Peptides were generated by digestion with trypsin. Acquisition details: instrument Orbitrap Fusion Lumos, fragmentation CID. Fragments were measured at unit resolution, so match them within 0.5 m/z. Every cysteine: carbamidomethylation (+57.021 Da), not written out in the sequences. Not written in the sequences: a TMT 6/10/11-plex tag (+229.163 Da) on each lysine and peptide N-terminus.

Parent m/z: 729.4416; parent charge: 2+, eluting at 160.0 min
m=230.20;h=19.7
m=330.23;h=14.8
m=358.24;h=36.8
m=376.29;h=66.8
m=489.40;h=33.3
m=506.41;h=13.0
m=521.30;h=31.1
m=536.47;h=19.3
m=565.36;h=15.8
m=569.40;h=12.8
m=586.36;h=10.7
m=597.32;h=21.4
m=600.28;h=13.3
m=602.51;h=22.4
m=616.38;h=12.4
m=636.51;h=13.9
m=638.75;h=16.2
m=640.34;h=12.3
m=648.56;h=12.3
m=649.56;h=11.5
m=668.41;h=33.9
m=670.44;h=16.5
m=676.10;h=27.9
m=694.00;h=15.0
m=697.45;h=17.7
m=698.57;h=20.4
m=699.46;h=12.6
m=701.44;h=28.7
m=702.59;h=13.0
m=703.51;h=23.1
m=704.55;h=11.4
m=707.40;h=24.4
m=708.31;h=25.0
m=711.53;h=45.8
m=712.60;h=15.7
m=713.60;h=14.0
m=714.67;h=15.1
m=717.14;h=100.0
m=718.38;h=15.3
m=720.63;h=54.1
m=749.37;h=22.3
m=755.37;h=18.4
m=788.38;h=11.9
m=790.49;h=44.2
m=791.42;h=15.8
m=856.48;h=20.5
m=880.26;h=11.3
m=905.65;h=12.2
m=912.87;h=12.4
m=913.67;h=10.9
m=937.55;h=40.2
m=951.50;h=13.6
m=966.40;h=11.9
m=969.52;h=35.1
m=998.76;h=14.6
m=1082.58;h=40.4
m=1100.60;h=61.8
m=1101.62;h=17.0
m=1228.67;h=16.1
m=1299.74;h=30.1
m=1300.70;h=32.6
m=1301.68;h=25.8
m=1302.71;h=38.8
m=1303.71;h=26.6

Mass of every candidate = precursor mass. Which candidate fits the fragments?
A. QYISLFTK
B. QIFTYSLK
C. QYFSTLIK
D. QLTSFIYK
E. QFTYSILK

C
The b and y ions that match come to 6 for A, 6 for B, 14 for C, 4 for D and 8 for E.

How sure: 99%
Fragment annotation:
ion	m/z
a1	330.23
b1	358.24
y1	376.29
y2	489.40
b2	521.30
y3	602.51
a3	640.34
b3	668.41
y4	703.51
y4 isotope	704.55
p-H2O 2+	720.63
b4	755.37
y5	790.49
y5 isotope	791.42
b5	856.48
y6	937.55
b6-H2O	951.50
b6	969.52
b7	1082.58
y7	1100.60
y7 isotope	1101.62